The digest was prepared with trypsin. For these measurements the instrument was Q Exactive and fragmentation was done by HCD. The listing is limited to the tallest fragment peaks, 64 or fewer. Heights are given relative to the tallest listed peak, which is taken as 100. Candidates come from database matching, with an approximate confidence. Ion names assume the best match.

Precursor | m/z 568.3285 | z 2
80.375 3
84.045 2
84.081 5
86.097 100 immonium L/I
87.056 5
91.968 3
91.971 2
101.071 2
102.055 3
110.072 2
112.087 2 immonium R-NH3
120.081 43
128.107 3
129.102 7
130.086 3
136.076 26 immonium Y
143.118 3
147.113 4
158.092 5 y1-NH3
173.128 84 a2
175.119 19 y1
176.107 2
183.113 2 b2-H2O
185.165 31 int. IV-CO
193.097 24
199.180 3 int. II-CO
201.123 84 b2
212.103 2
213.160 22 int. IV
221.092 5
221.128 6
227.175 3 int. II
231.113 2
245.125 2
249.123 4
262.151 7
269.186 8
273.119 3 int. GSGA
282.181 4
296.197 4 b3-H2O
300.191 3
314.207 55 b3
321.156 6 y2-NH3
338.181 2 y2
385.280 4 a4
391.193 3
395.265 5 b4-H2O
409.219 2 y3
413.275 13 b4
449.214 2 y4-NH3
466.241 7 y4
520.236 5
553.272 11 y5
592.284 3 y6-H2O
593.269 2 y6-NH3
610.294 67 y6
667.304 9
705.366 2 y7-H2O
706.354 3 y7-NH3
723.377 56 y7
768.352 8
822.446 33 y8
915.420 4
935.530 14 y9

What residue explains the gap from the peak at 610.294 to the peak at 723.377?
The separation is 113.083, consistent with leucine or isoleucine (L/I) at residue mass 113.084.

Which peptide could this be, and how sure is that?
SIIVLGSGAYR (secure, 99%)

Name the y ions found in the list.
y1, y2, y3, y4, y5, y6, y7, y8 and y9.

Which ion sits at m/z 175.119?
The peak at m/z 175.119 comes from y1, that is, the last residue (R), charge 1+.

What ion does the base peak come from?
The peak at m/z 86.097 is assigned to immonium L/I, which represents the immonium ion of leucine or isoleucine.